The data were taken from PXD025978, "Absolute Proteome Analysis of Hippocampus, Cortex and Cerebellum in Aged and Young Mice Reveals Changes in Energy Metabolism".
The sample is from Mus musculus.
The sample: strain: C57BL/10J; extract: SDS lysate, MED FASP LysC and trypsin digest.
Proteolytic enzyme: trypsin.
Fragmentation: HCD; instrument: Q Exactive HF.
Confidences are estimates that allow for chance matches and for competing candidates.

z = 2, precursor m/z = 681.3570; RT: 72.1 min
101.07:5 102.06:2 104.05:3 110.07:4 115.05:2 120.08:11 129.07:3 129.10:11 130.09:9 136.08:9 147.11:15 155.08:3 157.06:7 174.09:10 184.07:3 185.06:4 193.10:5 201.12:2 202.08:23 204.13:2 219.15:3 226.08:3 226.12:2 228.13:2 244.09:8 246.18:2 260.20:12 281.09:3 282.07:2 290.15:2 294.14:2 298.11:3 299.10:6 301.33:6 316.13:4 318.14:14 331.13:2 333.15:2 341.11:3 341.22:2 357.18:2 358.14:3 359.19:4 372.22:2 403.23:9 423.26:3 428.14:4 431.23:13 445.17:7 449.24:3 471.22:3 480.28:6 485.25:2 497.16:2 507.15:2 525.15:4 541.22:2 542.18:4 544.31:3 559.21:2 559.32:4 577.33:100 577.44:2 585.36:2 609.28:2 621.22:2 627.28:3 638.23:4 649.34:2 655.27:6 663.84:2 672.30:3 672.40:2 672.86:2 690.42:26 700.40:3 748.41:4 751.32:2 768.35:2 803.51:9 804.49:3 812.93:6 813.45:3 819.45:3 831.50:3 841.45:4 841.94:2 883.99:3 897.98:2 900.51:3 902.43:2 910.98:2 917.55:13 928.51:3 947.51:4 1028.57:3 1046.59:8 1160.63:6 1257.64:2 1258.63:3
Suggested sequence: NSNENLLPGYLK - secure, 99%
Elemental formula: C60H96N16O20
Calculated monoisotopic mass: 1360.6987 Da
Intensity explained: 66%
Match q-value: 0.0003
From protein: Serine beta-lactamase-like protein LACTB, mitochondrial (Lactb, Q9EP89)
Location: 429-440
Order taken from the database: N1-S2
Assigned peaks:
imm(E) 102.06
y1-18 129.10
y1-17 130.09
imm(Y) 136.08
y1 147.11
int PG 155.08
a2 174.09
b2-18 184.07
b2-17 185.06
b2 202.08
int NE-18 226.08
int NL 228.13
int NE 244.09
y2 260.20
b3-18 298.11
b3-17 299.10
b3 316.13
int PGY 318.14
int SNE 331.13
int NLL 341.22
int ENL 357.18
int NEN 358.14
y3 423.26
b4-17 428.14
int LPGY 431.23
b4 445.17
int NENL 471.22
y4 480.28
b5-17 542.18
b5 559.21
y5 577.33
b6-17 655.27
b6 672.30
y6 690.42
b7-17 768.35
y7 803.51
y8 917.55
y9-18 1028.57
y9 1046.59
y10 1160.63